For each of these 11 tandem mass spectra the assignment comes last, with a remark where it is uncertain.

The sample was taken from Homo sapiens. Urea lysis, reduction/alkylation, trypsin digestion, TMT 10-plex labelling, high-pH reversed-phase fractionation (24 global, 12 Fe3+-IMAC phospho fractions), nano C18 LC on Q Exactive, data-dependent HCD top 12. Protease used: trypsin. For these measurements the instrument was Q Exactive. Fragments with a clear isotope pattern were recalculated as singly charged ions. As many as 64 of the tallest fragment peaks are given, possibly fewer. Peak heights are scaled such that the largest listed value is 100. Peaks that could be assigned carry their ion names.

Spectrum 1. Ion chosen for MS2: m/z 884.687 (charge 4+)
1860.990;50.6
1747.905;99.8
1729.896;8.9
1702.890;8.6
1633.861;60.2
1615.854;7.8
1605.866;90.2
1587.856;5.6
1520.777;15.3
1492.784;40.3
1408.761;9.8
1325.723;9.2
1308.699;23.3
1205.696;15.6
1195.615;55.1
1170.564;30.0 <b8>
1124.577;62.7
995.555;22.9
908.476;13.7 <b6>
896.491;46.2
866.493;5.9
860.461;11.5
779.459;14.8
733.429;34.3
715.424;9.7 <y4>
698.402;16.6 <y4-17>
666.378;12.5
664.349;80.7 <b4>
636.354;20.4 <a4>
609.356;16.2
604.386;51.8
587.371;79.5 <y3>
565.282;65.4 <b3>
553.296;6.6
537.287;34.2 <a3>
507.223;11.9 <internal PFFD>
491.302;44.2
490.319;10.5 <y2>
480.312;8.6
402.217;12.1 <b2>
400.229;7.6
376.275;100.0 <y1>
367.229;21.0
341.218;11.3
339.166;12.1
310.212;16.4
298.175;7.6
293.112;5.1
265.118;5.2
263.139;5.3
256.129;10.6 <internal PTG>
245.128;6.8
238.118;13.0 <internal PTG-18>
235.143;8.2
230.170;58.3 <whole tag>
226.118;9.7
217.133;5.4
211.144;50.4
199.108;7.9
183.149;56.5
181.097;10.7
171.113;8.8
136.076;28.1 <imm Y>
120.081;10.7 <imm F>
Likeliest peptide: (tmt)-DGYVPFFDPTGTIYNEGPQYGC(cam)IQPNK(tmt)
How sure: 90%
Close rivals: none
Modifications: a TMT 6/10/11-plex tag on the N-terminus, carbamidomethylation on C22 and a TMT 6/10/11-plex tag on K27
Monoisotopic mass: 3534.7172 Da
Bonds covered: 9 of 26

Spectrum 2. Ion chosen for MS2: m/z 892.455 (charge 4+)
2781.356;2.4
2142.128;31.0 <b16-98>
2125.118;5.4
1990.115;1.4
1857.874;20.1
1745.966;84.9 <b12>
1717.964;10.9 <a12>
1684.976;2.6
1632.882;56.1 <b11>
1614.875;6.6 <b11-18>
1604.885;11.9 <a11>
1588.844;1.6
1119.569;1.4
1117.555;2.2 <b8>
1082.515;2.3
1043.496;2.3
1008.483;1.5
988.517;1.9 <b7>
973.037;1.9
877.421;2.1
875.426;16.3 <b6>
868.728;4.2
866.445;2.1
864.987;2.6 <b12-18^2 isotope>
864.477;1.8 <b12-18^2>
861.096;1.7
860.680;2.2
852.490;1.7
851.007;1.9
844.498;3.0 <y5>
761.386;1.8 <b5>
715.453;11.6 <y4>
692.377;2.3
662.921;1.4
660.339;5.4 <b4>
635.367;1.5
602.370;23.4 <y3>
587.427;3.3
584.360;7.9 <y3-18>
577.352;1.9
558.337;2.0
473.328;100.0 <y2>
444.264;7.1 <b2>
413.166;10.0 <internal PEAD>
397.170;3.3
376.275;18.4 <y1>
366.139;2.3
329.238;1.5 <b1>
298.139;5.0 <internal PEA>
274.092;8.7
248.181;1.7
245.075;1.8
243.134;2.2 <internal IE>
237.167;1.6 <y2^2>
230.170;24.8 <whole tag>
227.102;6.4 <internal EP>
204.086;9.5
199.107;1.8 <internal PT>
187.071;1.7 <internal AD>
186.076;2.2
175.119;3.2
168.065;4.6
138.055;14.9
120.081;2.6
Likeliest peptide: (tmt)-VDSETNIEASK(tmt)LPTS(ph)EPEADAEIEPK(tmt)
How sure: 60%
Close rivals: (tmt)-VDSETNIEASK(tmt)LPT(ph)SEPEADAEIEPK(tmt) - 25%; (tmt)-VDSETNIEAS(ph)K(tmt)LPTSEPEADAEIEPK(tmt) - 15%
These differ only in where the modification sits.

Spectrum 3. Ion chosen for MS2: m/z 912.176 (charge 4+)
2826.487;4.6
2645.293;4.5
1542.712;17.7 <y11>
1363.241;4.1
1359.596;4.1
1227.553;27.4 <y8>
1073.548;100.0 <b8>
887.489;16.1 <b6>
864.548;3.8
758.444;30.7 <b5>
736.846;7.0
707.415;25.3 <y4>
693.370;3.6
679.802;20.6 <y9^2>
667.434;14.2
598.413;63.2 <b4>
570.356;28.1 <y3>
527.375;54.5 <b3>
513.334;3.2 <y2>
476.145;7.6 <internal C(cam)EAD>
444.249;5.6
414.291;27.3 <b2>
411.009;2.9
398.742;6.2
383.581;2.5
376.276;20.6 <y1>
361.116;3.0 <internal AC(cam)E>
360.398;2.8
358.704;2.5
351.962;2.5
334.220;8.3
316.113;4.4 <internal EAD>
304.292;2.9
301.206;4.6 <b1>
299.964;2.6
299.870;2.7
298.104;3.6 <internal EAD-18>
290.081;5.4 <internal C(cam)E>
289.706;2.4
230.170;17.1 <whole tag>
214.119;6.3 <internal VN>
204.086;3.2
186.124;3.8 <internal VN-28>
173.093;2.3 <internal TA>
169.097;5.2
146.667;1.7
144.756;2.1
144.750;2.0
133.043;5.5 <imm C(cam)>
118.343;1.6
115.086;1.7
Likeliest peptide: (tmt)-ALLAC(cam)EADVNVQDDDGSTALMC(cam)AC(cam)EHGHK(tmt)
How sure: 99%
Close rivals: none
Modifications: a TMT 6/10/11-plex tag on the N-terminus, carbamidomethylation on C5, carbamidomethylation on C22, carbamidomethylation on C24 and a TMT 6/10/11-plex tag on K29
Monoisotopic mass: 3644.6733 Da
Bonds covered: 14 of 28

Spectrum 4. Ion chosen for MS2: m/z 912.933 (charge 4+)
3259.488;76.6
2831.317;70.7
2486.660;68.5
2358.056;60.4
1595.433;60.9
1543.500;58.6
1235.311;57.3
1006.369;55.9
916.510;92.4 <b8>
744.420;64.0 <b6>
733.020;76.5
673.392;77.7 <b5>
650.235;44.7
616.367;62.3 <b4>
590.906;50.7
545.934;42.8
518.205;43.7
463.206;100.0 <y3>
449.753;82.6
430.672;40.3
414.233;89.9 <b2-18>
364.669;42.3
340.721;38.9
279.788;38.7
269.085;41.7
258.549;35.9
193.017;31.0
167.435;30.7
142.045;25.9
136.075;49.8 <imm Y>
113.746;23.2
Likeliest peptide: (tmt)-AMLAGATAVYSQFITQLTDENQSC(cam)C(cam)PVC(cam)QR
How sure: 60%
Close rivals: none

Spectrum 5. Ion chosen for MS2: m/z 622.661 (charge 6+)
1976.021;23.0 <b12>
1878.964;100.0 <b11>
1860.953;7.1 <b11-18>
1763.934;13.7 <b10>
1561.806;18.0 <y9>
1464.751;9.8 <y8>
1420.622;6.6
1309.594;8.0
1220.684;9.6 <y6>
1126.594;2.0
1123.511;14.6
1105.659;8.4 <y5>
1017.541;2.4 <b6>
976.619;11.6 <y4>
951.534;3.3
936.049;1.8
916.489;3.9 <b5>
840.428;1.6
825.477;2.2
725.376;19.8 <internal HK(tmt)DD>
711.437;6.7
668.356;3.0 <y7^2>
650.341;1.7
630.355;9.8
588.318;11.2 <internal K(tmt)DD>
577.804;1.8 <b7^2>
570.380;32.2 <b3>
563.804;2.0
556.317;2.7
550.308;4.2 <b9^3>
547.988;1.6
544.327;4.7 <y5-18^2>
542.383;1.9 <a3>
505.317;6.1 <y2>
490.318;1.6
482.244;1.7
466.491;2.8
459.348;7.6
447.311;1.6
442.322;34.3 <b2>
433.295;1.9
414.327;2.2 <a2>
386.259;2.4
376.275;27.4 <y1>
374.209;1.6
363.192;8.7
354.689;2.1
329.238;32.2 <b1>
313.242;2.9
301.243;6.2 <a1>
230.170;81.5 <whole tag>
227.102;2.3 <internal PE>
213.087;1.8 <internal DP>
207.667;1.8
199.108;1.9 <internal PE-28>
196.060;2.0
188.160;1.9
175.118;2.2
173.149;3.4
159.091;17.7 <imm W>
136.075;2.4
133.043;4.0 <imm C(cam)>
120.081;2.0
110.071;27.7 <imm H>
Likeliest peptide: (tmt)-VIQWC(cam)THHK(tmt)DDPPPPEDDENK(tmt)EK(tmt)
How sure: 99%
Close rivals: none
Modifications: a TMT 6/10/11-plex tag on the N-terminus, carbamidomethylation on C5, a TMT 6/10/11-plex tag on K9, a TMT 6/10/11-plex tag on K21 and a TMT 6/10/11-plex tag on K23
Monoisotopic mass: 3729.9232 Da
Bonds covered: 18 of 22

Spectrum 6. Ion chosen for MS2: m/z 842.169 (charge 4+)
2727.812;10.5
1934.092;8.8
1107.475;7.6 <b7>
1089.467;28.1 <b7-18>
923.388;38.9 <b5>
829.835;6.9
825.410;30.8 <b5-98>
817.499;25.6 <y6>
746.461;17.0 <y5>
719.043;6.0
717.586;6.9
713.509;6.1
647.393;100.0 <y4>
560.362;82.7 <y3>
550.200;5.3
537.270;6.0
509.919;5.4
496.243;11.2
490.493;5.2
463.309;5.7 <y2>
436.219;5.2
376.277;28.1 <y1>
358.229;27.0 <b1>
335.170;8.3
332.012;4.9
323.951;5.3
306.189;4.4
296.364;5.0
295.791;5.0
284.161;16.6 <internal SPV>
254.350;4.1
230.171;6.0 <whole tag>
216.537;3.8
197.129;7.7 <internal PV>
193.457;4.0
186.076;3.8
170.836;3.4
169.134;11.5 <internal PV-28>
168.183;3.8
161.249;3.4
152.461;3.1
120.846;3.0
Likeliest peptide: (tmt)-QPS(ph)WDPSPVSSTVPAPS(ph)PLSAAAVSPSK(tmt)
How sure: 20%
Close rivals: (tmt)-QPS(ph)WDPSPVS(ph)STVPAPSPLSAAAVSPSK(tmt) - 20%; (tmt)-QPS(ph)WDPSPVSS(ph)TVPAPSPLSAAAVSPSK(tmt) - 20%; (tmt)-QPS(ph)WDPS(ph)PVSSTVPAPSPLSAAAVSPSK(tmt) - 15%
These differ only in where the modification sits.

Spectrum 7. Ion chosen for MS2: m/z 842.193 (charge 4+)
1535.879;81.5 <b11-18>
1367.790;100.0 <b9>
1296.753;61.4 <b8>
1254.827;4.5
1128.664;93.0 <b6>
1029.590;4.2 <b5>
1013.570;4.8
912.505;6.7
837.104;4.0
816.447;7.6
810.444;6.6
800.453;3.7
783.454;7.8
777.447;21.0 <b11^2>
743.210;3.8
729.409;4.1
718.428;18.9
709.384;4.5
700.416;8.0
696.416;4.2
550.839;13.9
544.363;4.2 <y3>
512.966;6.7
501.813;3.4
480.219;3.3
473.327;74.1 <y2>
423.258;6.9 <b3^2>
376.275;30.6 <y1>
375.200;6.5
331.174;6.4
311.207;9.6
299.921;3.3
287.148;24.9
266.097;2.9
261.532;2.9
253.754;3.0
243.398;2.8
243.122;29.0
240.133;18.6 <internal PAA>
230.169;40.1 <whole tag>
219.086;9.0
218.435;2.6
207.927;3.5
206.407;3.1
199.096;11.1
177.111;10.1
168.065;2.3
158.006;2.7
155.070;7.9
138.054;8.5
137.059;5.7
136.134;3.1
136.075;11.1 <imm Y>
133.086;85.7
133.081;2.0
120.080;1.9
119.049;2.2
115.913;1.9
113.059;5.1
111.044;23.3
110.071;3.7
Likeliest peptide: (tmt)-K(tmt)EEPSVPAAVSLATNSTYY(ph)STSAPK(tmt)
How sure: 30%
Close rivals: (tmt)-K(tmt)EEPSVPAAVSLATNSTY(ph)YSTSAPK(tmt) - 20%; (tmt)-K(tmt)EEPSVPAAVSLATNSTYYS(ph)TSAPK(tmt) - 10%; (tmt)-K(tmt)EEPSVPAAVSLATNSTYYSTS(ph)APK(tmt) - 5%
These differ only in where the modification sits.

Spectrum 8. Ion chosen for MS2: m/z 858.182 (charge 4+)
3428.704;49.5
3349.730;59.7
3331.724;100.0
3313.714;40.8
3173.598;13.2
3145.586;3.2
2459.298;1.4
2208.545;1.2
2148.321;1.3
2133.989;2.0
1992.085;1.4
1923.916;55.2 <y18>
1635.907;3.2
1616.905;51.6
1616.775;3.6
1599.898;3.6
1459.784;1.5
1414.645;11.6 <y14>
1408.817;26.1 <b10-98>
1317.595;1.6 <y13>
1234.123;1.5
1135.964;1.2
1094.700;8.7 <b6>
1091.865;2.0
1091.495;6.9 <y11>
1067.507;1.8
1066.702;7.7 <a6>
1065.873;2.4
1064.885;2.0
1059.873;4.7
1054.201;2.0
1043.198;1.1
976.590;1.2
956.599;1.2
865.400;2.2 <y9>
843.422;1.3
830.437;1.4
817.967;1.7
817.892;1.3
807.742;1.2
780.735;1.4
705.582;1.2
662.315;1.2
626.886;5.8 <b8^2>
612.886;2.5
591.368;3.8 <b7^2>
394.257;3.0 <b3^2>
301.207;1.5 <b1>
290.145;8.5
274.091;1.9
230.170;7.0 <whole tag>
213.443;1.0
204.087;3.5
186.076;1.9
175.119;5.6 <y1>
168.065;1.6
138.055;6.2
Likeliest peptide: (tmt)-AEK(tmt)PPLSASS(ph)PQQRPPEPETGESAGTSR
How sure: 75%
Close rivals: (tmt)-AEK(tmt)PPLSAS(ph)SPQQRPPEPETGESAGTSR - 15%
These differ only in where the modification sits.

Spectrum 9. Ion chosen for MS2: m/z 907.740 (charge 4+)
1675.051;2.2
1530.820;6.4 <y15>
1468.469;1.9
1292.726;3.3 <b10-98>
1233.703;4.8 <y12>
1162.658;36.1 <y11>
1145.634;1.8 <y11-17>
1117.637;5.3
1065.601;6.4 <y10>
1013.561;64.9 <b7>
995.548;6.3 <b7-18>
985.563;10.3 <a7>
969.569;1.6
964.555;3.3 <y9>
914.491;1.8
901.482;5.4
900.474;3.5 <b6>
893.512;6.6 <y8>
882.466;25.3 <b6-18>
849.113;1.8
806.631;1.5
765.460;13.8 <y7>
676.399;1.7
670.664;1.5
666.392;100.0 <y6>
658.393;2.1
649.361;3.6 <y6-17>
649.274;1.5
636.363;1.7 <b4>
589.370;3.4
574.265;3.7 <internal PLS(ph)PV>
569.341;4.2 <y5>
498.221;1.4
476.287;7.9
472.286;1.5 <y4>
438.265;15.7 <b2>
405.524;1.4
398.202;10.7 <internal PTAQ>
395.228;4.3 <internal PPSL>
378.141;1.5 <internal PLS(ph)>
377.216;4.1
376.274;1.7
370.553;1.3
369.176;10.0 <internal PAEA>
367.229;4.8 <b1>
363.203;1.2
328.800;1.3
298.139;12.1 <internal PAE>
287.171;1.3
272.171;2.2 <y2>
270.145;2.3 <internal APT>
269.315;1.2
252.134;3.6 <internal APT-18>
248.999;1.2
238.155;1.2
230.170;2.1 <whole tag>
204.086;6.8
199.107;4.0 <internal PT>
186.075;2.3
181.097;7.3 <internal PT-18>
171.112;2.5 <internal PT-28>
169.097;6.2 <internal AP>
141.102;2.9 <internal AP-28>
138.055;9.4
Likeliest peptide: (tmt)-HAPTYTIPLS(ph)PVLSPTLPAEAPTAQVPPSLPR
How sure: 55%
Close rivals: (tmt)-HAPTYTIPLSPVLS(ph)PTLPAEAPTAQVPPSLPR - 35%; (tmt)-HAPTYTIPLSPVLSPT(ph)LPAEAPTAQVPPSLPR - 5%
These differ only in where the modification sits.

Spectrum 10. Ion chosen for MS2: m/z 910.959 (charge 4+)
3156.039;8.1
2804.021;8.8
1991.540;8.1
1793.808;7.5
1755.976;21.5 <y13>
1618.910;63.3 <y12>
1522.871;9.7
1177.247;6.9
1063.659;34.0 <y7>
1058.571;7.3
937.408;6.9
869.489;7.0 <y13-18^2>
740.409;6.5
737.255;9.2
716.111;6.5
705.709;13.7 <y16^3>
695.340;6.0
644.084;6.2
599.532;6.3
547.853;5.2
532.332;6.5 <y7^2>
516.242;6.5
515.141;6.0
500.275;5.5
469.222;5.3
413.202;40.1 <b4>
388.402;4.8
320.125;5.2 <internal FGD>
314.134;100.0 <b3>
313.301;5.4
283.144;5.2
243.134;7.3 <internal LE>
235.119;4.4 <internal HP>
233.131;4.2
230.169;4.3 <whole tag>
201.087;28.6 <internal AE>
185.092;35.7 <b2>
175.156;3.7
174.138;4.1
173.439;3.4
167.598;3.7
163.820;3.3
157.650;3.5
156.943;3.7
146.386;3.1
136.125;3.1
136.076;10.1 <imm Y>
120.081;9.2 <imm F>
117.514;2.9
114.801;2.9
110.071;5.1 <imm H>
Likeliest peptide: (ac)-AAEVYFGDLELFEPFDHPEESIPK(tmt)PVHTR
How sure: 90%
Close rivals: none
Modifications: acetylation on the N-terminus and a TMT 6/10/11-plex tag on K24
Monoisotopic mass: 3639.8089 Da
Bonds covered: 7 of 28

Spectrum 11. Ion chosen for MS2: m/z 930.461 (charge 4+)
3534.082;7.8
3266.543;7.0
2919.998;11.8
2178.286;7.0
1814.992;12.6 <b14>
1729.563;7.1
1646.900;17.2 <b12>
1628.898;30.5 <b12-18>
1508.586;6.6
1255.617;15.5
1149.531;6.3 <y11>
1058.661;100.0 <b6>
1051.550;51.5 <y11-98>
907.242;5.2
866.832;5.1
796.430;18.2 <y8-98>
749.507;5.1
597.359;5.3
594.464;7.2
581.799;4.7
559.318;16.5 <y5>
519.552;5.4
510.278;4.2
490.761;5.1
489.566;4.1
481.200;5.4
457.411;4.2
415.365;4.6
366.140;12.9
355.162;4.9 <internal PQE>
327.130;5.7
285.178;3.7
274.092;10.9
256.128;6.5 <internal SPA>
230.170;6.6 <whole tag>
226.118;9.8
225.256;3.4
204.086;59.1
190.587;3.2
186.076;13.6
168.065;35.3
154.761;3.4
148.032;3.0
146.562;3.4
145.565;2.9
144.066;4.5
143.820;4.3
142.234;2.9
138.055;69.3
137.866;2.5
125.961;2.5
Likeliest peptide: (tmt)-K(tmt)ASVVDPSTESSPAPQEGSEQPASPAS(ph)PLSSR
How sure: 60%
Close rivals: none